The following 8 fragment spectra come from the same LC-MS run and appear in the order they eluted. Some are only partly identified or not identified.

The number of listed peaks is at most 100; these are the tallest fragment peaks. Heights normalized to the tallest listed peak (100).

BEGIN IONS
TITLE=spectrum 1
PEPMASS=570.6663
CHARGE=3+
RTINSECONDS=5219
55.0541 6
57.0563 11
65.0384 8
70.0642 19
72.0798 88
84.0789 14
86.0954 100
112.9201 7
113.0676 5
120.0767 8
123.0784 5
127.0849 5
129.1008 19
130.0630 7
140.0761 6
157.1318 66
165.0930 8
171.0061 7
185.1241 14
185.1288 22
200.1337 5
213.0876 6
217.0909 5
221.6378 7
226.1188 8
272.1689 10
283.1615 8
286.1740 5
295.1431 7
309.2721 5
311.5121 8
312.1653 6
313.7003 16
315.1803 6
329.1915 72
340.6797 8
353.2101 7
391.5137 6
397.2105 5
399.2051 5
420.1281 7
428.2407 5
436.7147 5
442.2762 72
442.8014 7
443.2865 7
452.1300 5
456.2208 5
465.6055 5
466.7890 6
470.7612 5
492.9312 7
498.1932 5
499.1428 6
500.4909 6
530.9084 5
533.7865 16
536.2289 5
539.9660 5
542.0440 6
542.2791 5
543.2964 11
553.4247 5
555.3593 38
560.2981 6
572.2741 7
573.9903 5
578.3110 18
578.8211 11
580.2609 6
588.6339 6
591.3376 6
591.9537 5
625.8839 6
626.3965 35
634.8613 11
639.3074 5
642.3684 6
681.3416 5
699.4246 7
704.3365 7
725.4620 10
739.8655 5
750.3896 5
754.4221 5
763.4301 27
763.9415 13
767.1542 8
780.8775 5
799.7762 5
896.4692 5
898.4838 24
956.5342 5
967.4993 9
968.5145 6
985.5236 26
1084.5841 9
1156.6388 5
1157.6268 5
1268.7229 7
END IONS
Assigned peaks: none
Possible identities: unidentified

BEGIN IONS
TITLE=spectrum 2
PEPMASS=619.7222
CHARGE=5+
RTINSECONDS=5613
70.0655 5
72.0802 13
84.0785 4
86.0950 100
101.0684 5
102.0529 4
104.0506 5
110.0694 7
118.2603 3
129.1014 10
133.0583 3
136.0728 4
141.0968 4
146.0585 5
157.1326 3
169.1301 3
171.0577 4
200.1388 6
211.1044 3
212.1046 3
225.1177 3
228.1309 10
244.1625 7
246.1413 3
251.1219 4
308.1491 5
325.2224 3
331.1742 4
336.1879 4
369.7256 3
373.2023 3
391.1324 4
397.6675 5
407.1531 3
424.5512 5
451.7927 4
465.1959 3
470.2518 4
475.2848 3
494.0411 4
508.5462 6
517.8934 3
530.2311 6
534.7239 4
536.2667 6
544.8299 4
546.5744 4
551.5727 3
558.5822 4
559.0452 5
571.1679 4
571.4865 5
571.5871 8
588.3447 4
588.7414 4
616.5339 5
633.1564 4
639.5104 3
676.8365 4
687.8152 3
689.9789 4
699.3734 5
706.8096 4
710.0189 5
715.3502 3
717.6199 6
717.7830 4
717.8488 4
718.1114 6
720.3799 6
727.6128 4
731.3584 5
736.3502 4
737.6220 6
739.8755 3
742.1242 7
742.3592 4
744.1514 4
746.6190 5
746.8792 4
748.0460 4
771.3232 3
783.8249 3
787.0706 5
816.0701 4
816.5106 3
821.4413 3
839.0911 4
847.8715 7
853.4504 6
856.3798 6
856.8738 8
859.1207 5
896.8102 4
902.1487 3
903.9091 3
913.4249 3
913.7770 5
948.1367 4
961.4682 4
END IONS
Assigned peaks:
244.1625,y(2)
373.2023,y(3)
536.2667,y(4)
736.3502,y(6)
706.8096,y(12)^2+
771.3232,y(13)^2+
856.3798,y(15)^2+
859.1207,y(23)^3+
902.1487,y(24)^3+
228.1309,b(2)
787.0706,b(21)^3+
129.1014,y(1)-H2O
847.8715,y(15)-NH3^2+
903.9091,y(16)-H2O^2+
211.1044,b(2)-NH3
200.1388,a(2)
325.2224,internal VKP
407.1531,internal NYE
70.0655,immonium P
72.0802,immonium V
86.0950,immonium L/I
102.0529,immonium E
110.0694,immonium H
136.0728,immonium Y
856.8738,y(15)^2+ isotope
Possible identities: {"LNYELTVKPVILGLETDHSVVAEYEPK and a potassium ion in place of a proton (+37.956 Da), position not fixed by the fragments": "low"}

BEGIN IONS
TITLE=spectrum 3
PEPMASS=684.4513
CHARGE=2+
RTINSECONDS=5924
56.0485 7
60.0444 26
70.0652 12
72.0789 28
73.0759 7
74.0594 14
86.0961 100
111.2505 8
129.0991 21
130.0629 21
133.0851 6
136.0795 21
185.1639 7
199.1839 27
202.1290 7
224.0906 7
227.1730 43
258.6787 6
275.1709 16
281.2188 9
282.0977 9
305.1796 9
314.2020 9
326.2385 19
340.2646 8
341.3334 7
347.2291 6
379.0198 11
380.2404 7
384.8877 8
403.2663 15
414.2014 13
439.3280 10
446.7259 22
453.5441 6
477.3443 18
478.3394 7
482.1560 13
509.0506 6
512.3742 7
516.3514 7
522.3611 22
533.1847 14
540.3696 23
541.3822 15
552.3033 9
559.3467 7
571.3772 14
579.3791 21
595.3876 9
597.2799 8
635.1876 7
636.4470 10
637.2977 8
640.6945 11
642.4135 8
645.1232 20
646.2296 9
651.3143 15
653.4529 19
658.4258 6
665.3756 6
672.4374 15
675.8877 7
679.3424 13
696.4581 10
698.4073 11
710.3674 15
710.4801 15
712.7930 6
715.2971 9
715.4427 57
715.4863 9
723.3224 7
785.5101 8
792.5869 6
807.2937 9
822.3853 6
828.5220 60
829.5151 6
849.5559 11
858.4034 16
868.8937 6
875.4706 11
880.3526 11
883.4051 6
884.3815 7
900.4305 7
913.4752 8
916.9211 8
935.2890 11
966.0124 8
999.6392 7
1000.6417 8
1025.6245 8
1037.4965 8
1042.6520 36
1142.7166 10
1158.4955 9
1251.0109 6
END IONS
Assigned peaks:
275.1709,y(2)
559.3467,y(4)
658.4258,y(5)
715.4427,y(6)
828.5220,y(7)
1042.6520,y(9)
571.3772,y(10)^2+
227.1730,b(2)
326.2385,b(3)
540.3696,b(5)
653.4529,b(6)
710.4801,b(7)
698.4073,y(6)-NH3
1025.6245,y(9)-NH3
522.3611,b(5)-H2O
199.1839,a(2)
512.3742,a(5)
314.2020,internal LVT
72.0789,immonium V
74.0594,immonium T
86.0961,immonium L/I
Possible identities: {"ILVTLLGVLK[Carbamyl]QK": "very low", "ILVTLIGVLK[Carbamyl]QK": "very low"}
Leucine and isoleucine cannot be told apart here.

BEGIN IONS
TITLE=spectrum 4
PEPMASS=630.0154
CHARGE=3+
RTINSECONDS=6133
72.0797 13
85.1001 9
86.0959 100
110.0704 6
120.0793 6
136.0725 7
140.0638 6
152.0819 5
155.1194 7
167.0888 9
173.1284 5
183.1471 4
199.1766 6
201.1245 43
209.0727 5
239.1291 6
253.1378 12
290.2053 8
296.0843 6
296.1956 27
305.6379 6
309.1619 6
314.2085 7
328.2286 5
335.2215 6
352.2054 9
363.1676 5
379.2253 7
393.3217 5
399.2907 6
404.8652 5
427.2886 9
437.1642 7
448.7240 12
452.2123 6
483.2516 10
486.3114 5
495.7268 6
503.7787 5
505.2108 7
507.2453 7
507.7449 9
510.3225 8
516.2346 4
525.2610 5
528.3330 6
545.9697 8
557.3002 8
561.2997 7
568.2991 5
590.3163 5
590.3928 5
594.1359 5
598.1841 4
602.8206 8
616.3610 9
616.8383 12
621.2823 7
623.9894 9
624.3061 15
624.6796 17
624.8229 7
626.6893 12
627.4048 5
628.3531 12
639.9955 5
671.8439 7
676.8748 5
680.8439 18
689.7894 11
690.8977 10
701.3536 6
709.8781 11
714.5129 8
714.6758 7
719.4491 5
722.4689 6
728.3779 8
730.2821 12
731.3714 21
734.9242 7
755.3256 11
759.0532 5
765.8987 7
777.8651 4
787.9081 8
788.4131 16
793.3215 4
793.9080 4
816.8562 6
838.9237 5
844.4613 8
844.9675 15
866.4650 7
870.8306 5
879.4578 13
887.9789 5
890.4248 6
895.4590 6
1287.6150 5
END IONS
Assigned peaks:
624.3061,y(11)^2+
680.8439,y(12)^2+
731.3714,y(13)^2+
787.9081,y(14)^2+
844.4613,y(15)^2+
887.9789,y(16)^2+
201.1245,b(2)
314.2085,b(3)
427.2886,b(4)
528.3330,b(5)
363.1676,y(6)-NH3^2+
671.8439,y(12)-H2O^2+
879.4578,y(16)-NH3^2+
296.1956,b(3)-H2O
510.3225,b(5)-H2O
722.4689,b(7)-H2O
173.1284,a(2)
399.2907,a(4)
72.0797,immonium V
86.0959,immonium L/I
110.0704,immonium H
120.0793,immonium F
844.9675,y(15)^2+ isotope
Possible identities: {"ISILTIVSATFHGSK[Carbamyl]DR": "very low"}

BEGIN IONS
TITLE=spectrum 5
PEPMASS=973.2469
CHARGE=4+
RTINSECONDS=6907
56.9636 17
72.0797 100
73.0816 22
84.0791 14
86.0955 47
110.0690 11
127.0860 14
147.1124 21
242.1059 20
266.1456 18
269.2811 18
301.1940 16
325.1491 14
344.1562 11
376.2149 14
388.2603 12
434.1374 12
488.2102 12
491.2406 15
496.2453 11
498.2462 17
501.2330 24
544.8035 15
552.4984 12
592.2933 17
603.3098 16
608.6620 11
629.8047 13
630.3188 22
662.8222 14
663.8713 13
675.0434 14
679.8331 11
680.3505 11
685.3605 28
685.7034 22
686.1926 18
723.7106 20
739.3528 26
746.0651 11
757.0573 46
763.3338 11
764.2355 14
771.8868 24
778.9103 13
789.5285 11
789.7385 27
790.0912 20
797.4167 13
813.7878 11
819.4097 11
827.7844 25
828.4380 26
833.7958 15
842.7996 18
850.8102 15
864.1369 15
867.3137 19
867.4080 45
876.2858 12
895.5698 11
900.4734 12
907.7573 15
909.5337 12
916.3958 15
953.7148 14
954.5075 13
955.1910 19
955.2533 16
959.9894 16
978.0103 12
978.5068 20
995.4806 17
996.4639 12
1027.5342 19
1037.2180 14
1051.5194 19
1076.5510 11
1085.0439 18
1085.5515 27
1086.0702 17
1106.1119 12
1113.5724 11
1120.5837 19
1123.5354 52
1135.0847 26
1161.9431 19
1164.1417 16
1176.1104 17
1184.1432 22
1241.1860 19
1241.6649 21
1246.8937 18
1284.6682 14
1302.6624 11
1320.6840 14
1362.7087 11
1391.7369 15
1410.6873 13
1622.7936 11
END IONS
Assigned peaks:
147.1124,y(1)
376.2149,y(3)
491.2406,y(4)
592.2933,y(5)
739.3528,y(6)
867.4080,y(7)
995.4806,y(8)
498.2462,y(8)^2+
1123.5354,y(10)
1410.6873,y(13)
1161.9431,y(32)^3+
629.8047,b(12)^2+
771.8868,b(15)^2+
828.4380,b(16)^2+
978.0103,b(18)^2+
1027.5342,b(19)^2+
685.3605,b(19)^3+
1085.0439,b(20)^2+
723.7106,b(20)^3+
1184.1432,b(22)^2+
789.7385,b(22)^3+
959.9894,y(18)-NH3^2+
819.4097,b(16)-H2O^2+
1076.5510,b(20)-NH3^2+
72.0797,immonium V
86.0955,immonium L/I
110.0690,immonium H
73.0816,immonium V isotope
978.5068,b(18)^2+ isotope
1085.5515,b(20)^2+ isotope
Possible identities: {"LVHGDLNDHGSLVNAIK[Carbamyl]QVDVVISTVGAQQFTDQTK": "very low"}

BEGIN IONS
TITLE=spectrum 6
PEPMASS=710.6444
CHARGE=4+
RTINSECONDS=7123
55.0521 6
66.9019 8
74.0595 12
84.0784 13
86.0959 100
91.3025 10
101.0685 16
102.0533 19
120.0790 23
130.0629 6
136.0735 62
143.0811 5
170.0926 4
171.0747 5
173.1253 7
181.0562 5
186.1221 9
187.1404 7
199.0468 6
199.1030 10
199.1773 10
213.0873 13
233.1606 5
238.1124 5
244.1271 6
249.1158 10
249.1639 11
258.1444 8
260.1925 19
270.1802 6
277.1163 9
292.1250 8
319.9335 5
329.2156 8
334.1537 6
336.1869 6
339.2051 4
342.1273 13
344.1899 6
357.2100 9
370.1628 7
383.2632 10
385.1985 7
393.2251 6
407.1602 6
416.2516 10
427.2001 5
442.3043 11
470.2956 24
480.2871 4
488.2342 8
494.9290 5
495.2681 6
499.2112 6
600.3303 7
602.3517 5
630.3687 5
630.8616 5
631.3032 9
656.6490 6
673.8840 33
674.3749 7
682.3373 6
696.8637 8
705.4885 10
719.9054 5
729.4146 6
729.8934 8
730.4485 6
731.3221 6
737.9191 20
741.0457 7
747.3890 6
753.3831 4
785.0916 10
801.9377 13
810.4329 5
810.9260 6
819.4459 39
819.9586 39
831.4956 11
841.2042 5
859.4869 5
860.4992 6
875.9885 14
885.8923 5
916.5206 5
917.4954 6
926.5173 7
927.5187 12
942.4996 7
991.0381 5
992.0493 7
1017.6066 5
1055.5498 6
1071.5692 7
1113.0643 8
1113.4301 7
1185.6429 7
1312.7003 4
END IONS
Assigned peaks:
74.0595,y(1)^2+
260.1925,y(2)
831.4956,y(7)
416.2516,y(7)^2+
630.3687,y(12)^2+
673.8840,y(13)^2+
737.9191,y(14)^2+
819.4459,y(15)^2+
875.9885,y(16)^2+
926.5173,y(17)^2+
991.0381,y(18)^2+
1055.5498,y(19)^2+
1185.6429,y(21)^2+
258.1444,b(3)
357.2100,b(4)
470.2956,b(5)
730.4485,b(7)
859.4869,b(8)
729.4146,y(14)-NH3^2+
810.4329,y(15)-H2O^2+
810.9260,y(15)-NH3^2+
917.4954,y(17)-H2O^2+
339.2051,b(4)-H2O
1071.5692,b(10)-H2O
173.1253,a(2)
329.2156,a(4)
442.3043,a(5)
143.0811,internal AA
186.1221,internal GK
244.1271,internal SGV
270.1802,internal GVI
277.1163,internal FE
383.2632,internal GVIL
86.0959,immonium L/I
102.0533,immonium E
120.0790,immonium F
136.0735,immonium Y
Possible identities: {"LSGVILFEETLYQSTAAGKPFVEVLK": "very high"}

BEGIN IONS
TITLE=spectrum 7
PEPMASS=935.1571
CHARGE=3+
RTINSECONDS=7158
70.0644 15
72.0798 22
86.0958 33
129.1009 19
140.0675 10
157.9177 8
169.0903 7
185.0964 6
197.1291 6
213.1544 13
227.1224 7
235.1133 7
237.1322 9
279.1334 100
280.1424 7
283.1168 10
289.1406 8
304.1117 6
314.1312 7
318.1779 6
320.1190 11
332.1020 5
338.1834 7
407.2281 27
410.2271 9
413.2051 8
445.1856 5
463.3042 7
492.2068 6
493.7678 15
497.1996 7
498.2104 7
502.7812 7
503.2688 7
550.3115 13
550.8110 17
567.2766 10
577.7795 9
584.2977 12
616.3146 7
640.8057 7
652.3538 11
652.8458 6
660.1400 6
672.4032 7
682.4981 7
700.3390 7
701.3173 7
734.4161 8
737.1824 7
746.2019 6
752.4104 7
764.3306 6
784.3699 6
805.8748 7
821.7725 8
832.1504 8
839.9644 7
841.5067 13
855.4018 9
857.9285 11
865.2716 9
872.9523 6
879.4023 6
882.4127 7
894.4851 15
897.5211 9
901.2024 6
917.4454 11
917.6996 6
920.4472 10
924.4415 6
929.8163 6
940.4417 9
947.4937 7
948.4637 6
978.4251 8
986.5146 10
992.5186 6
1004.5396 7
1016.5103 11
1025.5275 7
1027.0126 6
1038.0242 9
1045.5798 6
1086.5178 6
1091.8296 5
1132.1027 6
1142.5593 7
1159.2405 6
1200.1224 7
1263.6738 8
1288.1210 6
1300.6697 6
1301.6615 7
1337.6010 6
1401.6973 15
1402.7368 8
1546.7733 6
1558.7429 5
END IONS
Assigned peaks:
279.1334,y(2)
407.2281,y(3)
1016.5103,y(8)
1300.6697,y(11)
1401.6973,y(12)
237.1322,b(2)
463.3042,b(4)
1004.5396,b(9)
502.7812,b(9)^2+
652.3538,b(12)^2+
1402.7368,b(13)
752.4104,b(14)^2+
894.4851,b(17)^2+
1025.5275,b(19)^2+
1142.5593,b(21)^2+
986.5146,b(9)-H2O
493.7678,b(9)-H2O^2+
550.3115,b(10)-H2O^2+
497.1996,internal FDAY
70.0644,immonium P
72.0798,immonium V
86.0958,immonium L/I
550.8110,b(10)-H2O^2+ isotope
Possible identities: {"VHILPIDDTIEGVTGNLFDAYLKPY": "high"}

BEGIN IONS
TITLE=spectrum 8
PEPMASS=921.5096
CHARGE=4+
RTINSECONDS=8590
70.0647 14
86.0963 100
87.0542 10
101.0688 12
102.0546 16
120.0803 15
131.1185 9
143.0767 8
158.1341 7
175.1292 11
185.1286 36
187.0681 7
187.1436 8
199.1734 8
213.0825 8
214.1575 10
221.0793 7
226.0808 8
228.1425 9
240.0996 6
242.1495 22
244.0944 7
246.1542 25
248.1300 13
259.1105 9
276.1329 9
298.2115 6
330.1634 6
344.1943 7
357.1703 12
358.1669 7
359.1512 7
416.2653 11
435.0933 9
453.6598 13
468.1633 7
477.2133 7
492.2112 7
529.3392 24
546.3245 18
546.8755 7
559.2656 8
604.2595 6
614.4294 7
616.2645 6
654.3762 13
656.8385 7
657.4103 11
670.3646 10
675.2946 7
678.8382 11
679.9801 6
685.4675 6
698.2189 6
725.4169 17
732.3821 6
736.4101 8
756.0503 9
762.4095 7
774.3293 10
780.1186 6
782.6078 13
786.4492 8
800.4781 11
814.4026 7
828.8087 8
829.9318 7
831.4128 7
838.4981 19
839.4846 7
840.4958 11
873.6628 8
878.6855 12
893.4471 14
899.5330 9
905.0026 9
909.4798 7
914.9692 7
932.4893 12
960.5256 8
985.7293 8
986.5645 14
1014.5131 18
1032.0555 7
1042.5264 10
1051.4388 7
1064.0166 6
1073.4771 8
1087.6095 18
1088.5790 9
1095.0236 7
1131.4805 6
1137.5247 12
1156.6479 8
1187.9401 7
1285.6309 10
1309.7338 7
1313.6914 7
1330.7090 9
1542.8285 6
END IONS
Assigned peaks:
246.1542,y(2)
416.2653,y(4)
529.3392,y(5)
657.4103,y(6)
800.4781,y(7)
899.5330,y(8)
986.5645,y(9)
1087.6095,y(10)
1330.7090,y(12)
1542.8285,y(14)
185.1286,b(2)
298.2115,b(3)
654.3762,b(6)
725.4169,b(7)
838.4981,b(8)
1309.7338,b(13)
1313.6914,y(12)-NH3
656.8385,y(12)-H2O^2+
905.0026,y(17)-NH3^2+
242.1495,internal GIA
330.1634,internal SVE[Methyl]
86.0963,immonium L/I
87.0542,immonium N
102.0546,immonium E
120.0803,immonium F
Possible identities: {"ALLQDIAILTGAEFQASDLGLLVENTSVE[Methyl]QLGIAR": "very low"}

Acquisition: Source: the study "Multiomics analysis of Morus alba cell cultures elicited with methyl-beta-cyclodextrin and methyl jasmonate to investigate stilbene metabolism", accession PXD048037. Species: Morus alba. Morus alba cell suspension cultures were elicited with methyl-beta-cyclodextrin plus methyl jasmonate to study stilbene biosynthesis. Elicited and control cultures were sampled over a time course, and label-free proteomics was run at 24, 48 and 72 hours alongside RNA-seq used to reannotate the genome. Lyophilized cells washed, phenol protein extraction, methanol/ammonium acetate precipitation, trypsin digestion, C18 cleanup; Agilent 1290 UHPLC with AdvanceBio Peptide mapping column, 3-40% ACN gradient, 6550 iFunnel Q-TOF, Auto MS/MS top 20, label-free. Sample details: material: suspension culture cells; extract: total protein, phenol extraction, tryptic digest. The protein sample was treated with trypsin for digestion. Instrument: 6550 iFunnel Q-TOF LC/MS (fragmentation by CID).